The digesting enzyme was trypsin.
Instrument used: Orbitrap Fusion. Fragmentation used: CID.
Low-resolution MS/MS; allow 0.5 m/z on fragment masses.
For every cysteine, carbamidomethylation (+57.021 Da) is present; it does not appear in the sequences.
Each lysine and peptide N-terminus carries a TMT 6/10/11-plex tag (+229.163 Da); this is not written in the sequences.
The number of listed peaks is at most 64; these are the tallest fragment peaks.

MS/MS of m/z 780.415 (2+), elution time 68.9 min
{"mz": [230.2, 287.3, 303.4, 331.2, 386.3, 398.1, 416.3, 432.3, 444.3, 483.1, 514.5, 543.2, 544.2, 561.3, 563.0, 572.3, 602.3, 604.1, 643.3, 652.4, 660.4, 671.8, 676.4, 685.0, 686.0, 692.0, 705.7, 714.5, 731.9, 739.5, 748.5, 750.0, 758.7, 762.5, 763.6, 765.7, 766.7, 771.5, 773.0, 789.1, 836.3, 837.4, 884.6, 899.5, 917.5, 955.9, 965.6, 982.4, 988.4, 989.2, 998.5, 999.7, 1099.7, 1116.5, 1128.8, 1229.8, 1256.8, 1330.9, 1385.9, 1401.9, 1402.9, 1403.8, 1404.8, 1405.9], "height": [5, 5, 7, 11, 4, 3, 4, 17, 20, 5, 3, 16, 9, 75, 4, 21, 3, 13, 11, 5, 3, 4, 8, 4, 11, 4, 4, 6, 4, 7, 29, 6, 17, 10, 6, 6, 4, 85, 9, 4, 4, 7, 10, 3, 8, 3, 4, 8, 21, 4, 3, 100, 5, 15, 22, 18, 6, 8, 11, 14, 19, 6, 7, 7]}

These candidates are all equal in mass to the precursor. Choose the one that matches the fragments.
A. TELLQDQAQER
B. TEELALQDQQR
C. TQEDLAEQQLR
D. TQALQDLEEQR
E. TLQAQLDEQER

Choose E, TLQAQLDEQER. Count the b and y ions that match: 7 for A, 5 for B, 5 for C, 12 for D and 18 for E.

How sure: 99%
Matched peaks:
432.3  y3
561.3  y4
676.4  y5
917.5  y7
988.4  y8
1116.5  y9
1229.8  y10
331.2  b1
444.3  b2
572.3  b3
643.3  b4
884.6  b6
999.7  b7
1128.8  b8
1256.8  b9
1385.9  b10
287.3  y2-NH3
543.2  y4-H2O
899.5  y7-H2O
982.4  b7-NH3
416.3  a2